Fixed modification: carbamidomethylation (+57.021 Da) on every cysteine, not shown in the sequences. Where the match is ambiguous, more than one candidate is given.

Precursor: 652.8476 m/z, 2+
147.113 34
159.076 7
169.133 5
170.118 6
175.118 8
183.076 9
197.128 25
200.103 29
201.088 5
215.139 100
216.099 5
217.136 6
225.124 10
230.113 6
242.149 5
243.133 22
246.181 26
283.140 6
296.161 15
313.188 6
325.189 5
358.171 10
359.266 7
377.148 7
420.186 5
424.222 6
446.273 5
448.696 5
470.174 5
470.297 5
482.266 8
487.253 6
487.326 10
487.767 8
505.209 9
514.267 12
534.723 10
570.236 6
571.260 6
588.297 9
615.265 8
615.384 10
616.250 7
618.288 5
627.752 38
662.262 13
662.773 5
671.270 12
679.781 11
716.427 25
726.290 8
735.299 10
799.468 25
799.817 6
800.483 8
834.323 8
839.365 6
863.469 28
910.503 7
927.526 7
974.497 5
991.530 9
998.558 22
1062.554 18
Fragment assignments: 147.113 y1, 246.181 y2, 359.266 y3, 487.326 y4, 615.384 y5, 716.427 y6, 863.469 y7, 991.530 y8, 1062.554 y9, 243.133 b2, 470.297 y4-NH3, 799.468 y7-CH4SO, 927.526 y8-CH4SO, 974.497 y8-NH3, 487.253 y8-H2O^2, 998.558 y9-CH4SO, 225.124 b2-H2O, 296.161 b3-H2O, 424.222 b4-H2O, 571.260 b5-H2O, 215.139 a2, 200.103 int. AQ, 230.113 int. TQ, 242.149 int. QI, 313.188 int. IAQ, 358.171 int. TQQ, 377.148 int. QM[+15.9949]T, 505.209 int. QM[+15.9949]TQ
Proposed sequence: EIAQM[+15.9949]TQQIVK
Confidence: confident
Modified residues: oxidation on M5 | Molecular formula: C55H97N15O19S | Monoisotopic mass: 1303.6806 Da | Matched intensity: 60% | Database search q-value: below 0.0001 | Organism: Cupriavidus metallidurans

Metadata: Sampled organism(s): Cupriavidus metallidurans CH34. Conditions of this sample: medium: Tris-buffered mineral salt medium with sodium gluconate. Proteins were proteolysed with trypsin. Instrument = Orbitrap Exploris 480; fragmentation = HCD.